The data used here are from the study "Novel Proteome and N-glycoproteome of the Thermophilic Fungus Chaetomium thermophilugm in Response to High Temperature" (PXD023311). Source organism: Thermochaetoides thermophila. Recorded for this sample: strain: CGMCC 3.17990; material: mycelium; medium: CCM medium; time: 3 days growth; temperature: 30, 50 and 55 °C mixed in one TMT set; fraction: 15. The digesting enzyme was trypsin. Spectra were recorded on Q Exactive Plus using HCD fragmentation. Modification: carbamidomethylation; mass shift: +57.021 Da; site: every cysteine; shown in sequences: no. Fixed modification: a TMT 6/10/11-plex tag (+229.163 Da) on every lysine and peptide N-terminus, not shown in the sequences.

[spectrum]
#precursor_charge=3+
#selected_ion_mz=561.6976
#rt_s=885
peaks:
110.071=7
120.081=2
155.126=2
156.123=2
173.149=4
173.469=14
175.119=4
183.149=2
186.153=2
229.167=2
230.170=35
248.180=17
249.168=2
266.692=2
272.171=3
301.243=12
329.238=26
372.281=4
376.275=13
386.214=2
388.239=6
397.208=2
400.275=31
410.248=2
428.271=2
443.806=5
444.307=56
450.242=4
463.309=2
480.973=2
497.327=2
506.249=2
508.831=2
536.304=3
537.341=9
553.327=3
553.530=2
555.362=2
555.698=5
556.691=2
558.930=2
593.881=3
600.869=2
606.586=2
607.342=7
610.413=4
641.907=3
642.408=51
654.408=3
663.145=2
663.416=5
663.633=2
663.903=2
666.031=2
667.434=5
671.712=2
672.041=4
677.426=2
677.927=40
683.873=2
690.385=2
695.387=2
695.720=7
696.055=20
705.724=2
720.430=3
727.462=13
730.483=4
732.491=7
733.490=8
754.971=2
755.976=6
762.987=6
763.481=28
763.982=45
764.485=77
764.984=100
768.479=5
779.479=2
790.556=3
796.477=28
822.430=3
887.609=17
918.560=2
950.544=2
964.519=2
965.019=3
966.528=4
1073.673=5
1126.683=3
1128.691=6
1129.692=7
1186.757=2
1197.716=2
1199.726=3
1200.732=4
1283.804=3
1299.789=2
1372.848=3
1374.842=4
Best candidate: VAPIGEPGKK
Chance of being right: 99%
PTMs: only the fixed ones | Calculated monoisotopic mass: 1682.0699 Da | Precursor error: +0.6 ppm | Matched intensity: 41% | Stretches of unproven order: none
Assigned peaks: 230.170 [tag ion], 301.243 [a(1)], 329.238 [b(1)], 372.281 [a(2)], 376.275 [y(1)], 397.208 [PIGE internal], 400.275 [b(2)], 444.307 [y(4)^2+], 497.327 [b(3)], 508.831 [y(5)^2+], 537.341 [y(6)^2+], 555.698 [precursor-18^3+], 593.881 [y(7)^2+], 610.413 [b(4)], 642.408 [y(8)^2+], 654.408 [b(9)^2+], 667.434 [b(5)], 677.927 [y(9)^2+], 768.479 [a(6)], 790.556 [y(3)], 796.477 [b(6)], 887.609 [y(4)], 950.544 [b(8)], 1073.673 [y(6)], 1186.757 [y(7)], 1283.804 [y(8)]